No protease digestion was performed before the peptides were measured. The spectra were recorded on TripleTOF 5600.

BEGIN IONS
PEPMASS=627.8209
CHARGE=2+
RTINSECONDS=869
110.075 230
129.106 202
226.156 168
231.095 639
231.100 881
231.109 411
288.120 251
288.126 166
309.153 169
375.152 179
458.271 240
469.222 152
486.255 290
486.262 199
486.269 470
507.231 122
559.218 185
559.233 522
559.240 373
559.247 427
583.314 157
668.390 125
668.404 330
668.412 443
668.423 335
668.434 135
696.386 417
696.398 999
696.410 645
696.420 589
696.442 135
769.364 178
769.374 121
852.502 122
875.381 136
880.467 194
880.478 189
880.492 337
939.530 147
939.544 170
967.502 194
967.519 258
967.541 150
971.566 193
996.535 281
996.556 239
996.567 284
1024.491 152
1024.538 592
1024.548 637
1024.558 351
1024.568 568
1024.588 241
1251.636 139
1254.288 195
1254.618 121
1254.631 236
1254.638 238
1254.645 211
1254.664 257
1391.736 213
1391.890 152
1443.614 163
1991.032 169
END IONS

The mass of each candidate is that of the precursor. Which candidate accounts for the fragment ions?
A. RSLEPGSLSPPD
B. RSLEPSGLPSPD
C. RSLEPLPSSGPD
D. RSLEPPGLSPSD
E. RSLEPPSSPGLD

Which one? C, RSLEPLPSSGPD. Matched ions (b and y): 5 for A, 5 for B, 11 for C, 3 for D and 3 for E.

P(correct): 0.99
Peak assignments: 231.100: y2 | 288.120: y3 | 375.152: y4 | 458.271: a4 | 486.269: b4 | 559.233: y6 | 583.314: b5 | 668.412: a6 | 696.398: b6 | 769.374: y8 | 880.492: b8 | 939.530: a9 | 967.519: b9 | 1024.538: b10 | 1254.638: prec